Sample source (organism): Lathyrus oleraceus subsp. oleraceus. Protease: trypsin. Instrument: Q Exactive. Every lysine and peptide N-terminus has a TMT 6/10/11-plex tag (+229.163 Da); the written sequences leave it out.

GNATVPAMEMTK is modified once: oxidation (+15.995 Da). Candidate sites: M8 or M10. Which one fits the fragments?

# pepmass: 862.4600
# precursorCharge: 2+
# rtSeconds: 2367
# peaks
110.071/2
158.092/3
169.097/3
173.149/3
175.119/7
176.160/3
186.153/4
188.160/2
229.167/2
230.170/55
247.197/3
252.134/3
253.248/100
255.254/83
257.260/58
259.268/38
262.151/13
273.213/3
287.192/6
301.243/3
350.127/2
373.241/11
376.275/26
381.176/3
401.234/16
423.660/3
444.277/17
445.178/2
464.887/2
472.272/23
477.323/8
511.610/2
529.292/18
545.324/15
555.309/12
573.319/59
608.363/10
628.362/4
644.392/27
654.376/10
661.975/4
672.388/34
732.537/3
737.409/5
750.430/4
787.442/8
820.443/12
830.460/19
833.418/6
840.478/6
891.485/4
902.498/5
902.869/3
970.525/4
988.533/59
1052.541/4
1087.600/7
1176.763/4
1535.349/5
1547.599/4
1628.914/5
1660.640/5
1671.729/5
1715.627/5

The modified residue is M8: GNATVPAM(+15.99)EMTK. The site that agrees with y3 at 608.363 and y4 at 737.409 is M8 and not M10.

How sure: 0.99
Matched peaks: 230.170: whole tag, 287.192: b1, 373.241: a2, 376.275: y1, 401.234: b2, 444.277: a3, 445.178: int PAM(+15.99)E, 472.272: b3, 477.323: y2, 545.324: a4, 555.309: b4-H2O, 573.319: b4, 608.363: y3, 644.392: a5, 654.376: b5-H2O, 672.388: b5, 737.409: y4, 820.443: y5-CH4SO, 830.460: precursor-CH4SO++, 840.478: b7, 891.485: y6-CH4SO, 988.533: y7-CH4SO, 1052.541: y7, 1087.600: y8-CH4SO